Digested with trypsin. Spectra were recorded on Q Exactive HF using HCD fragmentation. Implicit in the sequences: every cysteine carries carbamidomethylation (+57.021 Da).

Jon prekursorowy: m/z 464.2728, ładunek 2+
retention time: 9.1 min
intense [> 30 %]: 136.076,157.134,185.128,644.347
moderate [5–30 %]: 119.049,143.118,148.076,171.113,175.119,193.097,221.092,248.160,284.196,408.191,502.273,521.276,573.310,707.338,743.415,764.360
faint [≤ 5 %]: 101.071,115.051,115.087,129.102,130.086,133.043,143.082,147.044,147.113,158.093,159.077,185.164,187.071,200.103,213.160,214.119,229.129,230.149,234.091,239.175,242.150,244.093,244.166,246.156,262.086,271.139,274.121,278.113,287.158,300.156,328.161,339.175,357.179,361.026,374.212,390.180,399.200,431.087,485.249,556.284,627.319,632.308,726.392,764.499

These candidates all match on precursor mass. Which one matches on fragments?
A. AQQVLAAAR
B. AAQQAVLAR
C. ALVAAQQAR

C, sequence ALVAAQQAR.

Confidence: high
Marked peaks:
101.071 imm. Q
115.087 internal AA-CO
143.082 internal AA
143.118 internal VA-CO
157.134 a2
158.093 y1-NH3
171.113 internal VA
175.119 y1
185.128 b2
185.164 internal LV-CO
200.103 internal AQ
213.160 internal LV
229.129 y2-NH3
242.150 internal VAA
246.156 y2
271.139 internal AAQ
284.196 b3
287.158 y5^2+
328.161 internal AQQ
374.212 y3
399.200 internal AAQQ
485.249 y4-NH3
502.273 y4
556.284 y5-NH3
573.310 y5
627.319 y6-NH3
644.347 y6
726.392 y7-NH3
743.415 y7